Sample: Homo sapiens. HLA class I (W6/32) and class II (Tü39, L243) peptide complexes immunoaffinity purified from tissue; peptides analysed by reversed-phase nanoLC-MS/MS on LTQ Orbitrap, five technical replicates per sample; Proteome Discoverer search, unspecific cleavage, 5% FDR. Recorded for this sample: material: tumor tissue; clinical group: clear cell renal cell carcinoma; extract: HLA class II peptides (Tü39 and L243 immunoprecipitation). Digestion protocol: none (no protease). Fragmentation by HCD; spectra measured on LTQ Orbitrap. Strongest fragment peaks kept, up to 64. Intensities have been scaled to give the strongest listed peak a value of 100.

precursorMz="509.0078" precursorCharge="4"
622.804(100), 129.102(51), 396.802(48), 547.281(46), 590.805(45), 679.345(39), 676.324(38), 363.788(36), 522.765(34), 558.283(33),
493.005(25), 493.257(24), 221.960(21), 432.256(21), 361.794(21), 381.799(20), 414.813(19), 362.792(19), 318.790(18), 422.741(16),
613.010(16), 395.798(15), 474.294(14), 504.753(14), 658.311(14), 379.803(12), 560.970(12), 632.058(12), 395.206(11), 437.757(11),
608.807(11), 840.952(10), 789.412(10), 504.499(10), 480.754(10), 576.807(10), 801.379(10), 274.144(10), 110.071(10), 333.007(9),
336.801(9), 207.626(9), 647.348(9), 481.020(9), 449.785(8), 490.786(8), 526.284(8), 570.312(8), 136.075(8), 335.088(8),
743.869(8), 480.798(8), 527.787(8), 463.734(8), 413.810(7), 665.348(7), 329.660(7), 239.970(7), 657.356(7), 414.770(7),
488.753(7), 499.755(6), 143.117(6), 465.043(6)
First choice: VRQVREM[+15.9949]EAELEDERK
How sure: good, 90%
Chemical formula: C82H141N27O31S | Mass error: +0.7 ppm | Cleavages seen: 6 of 15 | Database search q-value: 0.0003 | From protein: Myosin-9 (MYH9, P35579) | Species: Homo sapiens | Order not fixed by the main ion series: V1-E8, E14-K16
Identified fragments:
mz,ion
129.102,y1-H2O
207.626,y3-H2O^2+
274.144,y4^2+
329.660,y5-H2O^2+
395.206,y6^2+
432.256,y3
493.005,parent-CH4SO^4+
493.257,parent-CH4SO^4+ isotope
504.499,parent-H2O^4+
504.753,parent-NH3^4+
522.765,b8^2+
547.281,y4
558.283,b9^2+
622.804,b10^2+
658.311,y5-H2O
676.324,y5
679.345,b11^2+
743.869,b12^2+
789.412,y6
801.379,b13^2+